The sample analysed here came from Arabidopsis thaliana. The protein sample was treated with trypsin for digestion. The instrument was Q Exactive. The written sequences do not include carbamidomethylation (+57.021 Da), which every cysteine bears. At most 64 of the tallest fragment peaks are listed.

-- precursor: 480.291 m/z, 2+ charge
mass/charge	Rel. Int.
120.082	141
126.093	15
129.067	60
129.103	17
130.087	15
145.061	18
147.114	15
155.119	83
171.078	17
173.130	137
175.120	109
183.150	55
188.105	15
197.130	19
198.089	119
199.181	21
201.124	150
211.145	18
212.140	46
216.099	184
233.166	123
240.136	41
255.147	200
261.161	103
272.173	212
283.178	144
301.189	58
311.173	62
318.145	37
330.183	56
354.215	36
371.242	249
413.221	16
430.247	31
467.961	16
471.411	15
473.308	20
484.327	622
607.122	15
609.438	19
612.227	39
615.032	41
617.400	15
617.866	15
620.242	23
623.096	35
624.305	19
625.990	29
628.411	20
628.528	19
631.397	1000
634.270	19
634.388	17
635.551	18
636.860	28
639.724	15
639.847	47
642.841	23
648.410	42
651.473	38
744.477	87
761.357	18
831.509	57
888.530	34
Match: AGSLFIVPR [0.99]
Matched intensity: 74%; Precursor neutral mass: 958.567 Da
Annotation:
- 631.397: y(5)+
- 484.327: y(4)+
- 371.242: y(3)+
- 272.173: y(2)+
- 255.147: y(2)-NH3+
- 216.099: b(3)+
- 201.124: internal SL
- 120.082: immonium F
- 173.130: internal SL-CO
- 233.166: internal LF-CO
- 198.089: b(3)-H2O+
- 175.120: y(1)+
- 261.161: internal LF
- 744.477: y(6)+
- 311.173: b(4)-H2O+
- 129.067: b(2)+
- 831.509: y(7)+
- 354.215: y(3)-NH3+
- 888.530: y(8)+
- 197.130: internal VP
- 145.061: internal GS
- 188.105: a(3)+